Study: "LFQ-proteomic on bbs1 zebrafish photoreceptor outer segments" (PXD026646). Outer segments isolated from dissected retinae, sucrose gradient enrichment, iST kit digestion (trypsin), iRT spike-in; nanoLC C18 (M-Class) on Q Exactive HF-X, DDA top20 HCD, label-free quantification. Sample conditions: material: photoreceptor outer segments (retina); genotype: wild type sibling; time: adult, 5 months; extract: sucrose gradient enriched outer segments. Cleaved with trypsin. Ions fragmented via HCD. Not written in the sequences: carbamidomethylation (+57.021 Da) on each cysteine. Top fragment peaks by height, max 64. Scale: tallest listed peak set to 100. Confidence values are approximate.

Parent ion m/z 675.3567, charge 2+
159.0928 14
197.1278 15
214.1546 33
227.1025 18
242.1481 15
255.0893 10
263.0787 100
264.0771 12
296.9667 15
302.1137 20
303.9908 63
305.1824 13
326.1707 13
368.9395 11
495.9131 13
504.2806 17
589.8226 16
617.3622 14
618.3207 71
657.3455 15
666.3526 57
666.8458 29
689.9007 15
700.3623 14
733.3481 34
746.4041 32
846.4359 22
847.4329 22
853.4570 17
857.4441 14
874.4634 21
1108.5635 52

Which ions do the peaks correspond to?
305.1824 y3 +SAK, 504.2806 y5 +AQ, 617.3622 y6 +I, 746.4041 y7 +E, 874.4634 y8 +Q, 1108.5635 y10 +SF, 242.1481 b2 +QL, 733.3481 b6, 846.4359 b7 +I, 857.4441 y8-NH3, 214.1546 a2, 666.3526 precursor-H2O++, 666.8458 precursor-NH3++, 847.4329 b7 13C

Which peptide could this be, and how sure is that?
QLSFQEIAQSAK
Confidence: 99%
Close rivals: none found

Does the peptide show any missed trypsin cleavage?
Missed sites: 0.

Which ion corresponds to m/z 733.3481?
The ion b6 gives the peak at m/z 733.3481; it corresponds to the first 6 residues (QLSFQE), charge 1+.

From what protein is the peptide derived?
26S proteasome non-ATPase regulatory subunit 13 (psmd13, Q7ZU69), residues 292 to 303.

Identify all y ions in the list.
y3, y5, y6, y7, y8 and y10.